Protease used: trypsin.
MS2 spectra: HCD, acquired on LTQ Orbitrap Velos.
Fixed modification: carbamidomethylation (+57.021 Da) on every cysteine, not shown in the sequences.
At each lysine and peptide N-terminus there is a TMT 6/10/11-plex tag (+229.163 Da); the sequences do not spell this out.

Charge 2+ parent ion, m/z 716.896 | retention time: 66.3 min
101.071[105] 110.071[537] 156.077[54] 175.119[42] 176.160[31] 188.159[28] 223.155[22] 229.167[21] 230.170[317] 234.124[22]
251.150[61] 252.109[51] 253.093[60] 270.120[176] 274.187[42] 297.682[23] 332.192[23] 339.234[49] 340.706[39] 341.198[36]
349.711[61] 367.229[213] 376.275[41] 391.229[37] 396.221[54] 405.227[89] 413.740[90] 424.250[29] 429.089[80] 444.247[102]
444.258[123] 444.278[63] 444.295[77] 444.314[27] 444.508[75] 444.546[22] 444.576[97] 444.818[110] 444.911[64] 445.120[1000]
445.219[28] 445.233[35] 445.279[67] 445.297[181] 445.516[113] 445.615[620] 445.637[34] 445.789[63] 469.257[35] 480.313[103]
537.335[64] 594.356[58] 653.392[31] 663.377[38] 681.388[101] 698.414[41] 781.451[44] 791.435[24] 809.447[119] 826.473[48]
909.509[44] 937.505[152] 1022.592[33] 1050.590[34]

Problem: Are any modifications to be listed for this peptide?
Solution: No.

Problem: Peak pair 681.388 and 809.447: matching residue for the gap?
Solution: The gap is 128.059, which matches glutamine (Q), residue mass 128.059.

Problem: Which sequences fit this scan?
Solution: HLGGSQQLLHN (confidence 0.99)

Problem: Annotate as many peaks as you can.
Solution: 110.071 (H immonium) | 230.170 (cleaved tag) | 367.229 (b1) | 270.120 (y2) | 937.505 (b7) | 809.447 (b6) | 101.071 (Q immonium) | 480.313 (b2) | 681.388 (b5) | 405.227 (b6^2) | 537.335 (b3) | 253.093 (y2-NH3) | 594.356 (b4) | 396.221 (b6-H2O^2) | 252.109 (y2-H2O) | 339.234 (a1) | 781.451 (a6) | 909.509 (a7) | 663.377 (b5-H2O) | 341.198 (b5^2) | 469.257 (b7^2) | 1050.590 (b8) | 1022.592 (a8) | 653.392 (a5) | 791.435 (b6-H2O) | 332.192 (b5-H2O^2)

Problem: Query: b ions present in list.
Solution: b1, b2, b3, b4, b5, b6, b7 and b8.